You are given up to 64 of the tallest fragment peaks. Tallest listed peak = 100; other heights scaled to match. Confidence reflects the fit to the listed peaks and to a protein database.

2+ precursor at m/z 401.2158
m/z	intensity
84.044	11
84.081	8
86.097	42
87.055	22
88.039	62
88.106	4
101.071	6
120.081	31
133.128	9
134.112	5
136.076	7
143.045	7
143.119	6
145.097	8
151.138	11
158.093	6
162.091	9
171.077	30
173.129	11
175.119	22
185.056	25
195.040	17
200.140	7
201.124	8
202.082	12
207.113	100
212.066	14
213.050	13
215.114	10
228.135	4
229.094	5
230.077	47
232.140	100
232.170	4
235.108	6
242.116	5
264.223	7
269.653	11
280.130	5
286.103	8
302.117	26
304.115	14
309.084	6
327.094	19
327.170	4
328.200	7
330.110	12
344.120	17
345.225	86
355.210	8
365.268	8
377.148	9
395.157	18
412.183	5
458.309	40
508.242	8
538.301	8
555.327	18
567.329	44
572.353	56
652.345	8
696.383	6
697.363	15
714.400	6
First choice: DNNLLGR, 0.85; other, 0.15
Molecular formula: C32H56N12O12; Calculated monoisotopic mass: 800.4141 Da; Precursor mass error: +3.7 ppm; Cleavages seen: 5 of 6
Peak annotations:
- 86.10: immonium L/I
- 87.06: immonium N
- 88.04: a1
- 158.09: y1-NH3
- 175.12: y1
- 200.14: internal NL-CO
- 202.08: a2
- 212.07: b2-H2O
- 213.05: b2-NH3
- 215.11: y2-NH3
- 228.14: internal NL
- 229.09: internal NN
- 230.08: b2
- 232.14: y2
- 327.09: b3-NH3
- 328.20: y3-NH3
- 344.12: b3
- 345.23: y3
- 458.31: y4
- 555.33: y5-NH3
- 572.35: y5

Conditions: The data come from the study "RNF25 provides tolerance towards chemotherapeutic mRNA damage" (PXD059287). The sample is from Homo sapiens. Sample details: strain: HAP1; material: cells; dose: 5 µM; time: 4 hours; extract: diGly (ubiquitin remnant) peptide enrichment. Digestion enzyme: trypsin. How were the spectra acquired? On Q Exactive Plus, using HCD.